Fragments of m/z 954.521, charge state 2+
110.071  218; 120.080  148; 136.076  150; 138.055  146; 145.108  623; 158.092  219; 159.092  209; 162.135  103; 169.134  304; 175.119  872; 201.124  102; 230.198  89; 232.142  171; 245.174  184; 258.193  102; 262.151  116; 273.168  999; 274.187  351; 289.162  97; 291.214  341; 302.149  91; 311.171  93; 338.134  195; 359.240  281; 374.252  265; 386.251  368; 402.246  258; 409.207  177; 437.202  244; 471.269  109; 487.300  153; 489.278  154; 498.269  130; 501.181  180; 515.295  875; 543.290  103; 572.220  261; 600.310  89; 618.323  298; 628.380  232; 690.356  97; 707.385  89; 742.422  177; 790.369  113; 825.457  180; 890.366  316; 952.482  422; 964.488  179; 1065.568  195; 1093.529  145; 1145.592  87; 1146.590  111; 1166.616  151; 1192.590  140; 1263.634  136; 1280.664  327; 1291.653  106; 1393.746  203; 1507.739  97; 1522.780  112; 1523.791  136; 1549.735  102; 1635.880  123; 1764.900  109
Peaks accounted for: y1 +R (175.119); y2 +S (262.151); y7 (707.385); y10 +SAS (952.482); y11 +I (1065.568); y12 +T (1166.616); y13 +N (1280.664); y14 +I (1393.746); y15 +E (1522.780); y16 +I (1635.880); b1 +[iTRAQ4plex]-Q (273.168); b2 +I (386.251); b3 +E (515.295); b4 +I (628.380); b5 +N (742.422); y1-NH3 (158.092); y6-NH3 (543.290); y7-NH3 (690.356); y13-NH3 (1263.634); b3-NH3 (498.269); b6-H2O (825.457); a1 (245.174); a3 (487.300); int IS (201.124); F immonium (120.080); tag ion (145.108); y15 isotope (1523.791)
Proposed peptide: [iTRAQ4plex]-QIEINTISASFGGLASR [0.99]
Modifications: an iTRAQ 4-plex tag on the N-terminus | Molecular formula: C80[13C]3H138N23[15N]O27 | Calculated monoisotopic mass: 1907.0234 Da | Share of listed intensity explained: 54% | Bonds covered: 10 of 16 | Order not shown by the fragments: S8-S10, F11-A15

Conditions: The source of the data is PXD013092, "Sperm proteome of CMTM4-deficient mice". The analysed material came from Mus musculus. Conditions of this sample: material: sperm; itraq mix: Cmtm4 knockout and wild type. enzyme=trypsin. The instrument was Q Exactive.